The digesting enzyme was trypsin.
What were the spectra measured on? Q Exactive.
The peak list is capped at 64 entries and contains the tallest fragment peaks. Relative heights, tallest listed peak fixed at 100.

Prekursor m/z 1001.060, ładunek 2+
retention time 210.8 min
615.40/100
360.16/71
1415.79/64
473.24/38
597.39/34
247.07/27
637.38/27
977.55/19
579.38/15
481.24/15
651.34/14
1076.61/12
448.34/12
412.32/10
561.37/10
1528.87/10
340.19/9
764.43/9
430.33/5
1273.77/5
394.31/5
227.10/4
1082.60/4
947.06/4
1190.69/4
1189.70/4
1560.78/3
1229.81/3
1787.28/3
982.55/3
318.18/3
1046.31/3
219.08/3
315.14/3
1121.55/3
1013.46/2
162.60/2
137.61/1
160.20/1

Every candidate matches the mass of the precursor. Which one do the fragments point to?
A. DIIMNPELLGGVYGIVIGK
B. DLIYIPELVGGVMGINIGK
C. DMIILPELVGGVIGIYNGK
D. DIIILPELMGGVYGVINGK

C, DMIILPELVGGVIGIYNGK.

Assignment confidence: high
Ions assigned: a2 at 219.08; int PE at 227.10; b2 at 247.07; y3 at 318.18; int LPE at 340.19; b3 at 360.16; b4 at 473.24; y4 at 481.24; y6 at 651.34; y7 at 764.43; y10 at 977.55; y11 at 1076.61; y12 at 1189.70; y12 13C at 1190.69; y14 at 1415.79; y15 at 1528.87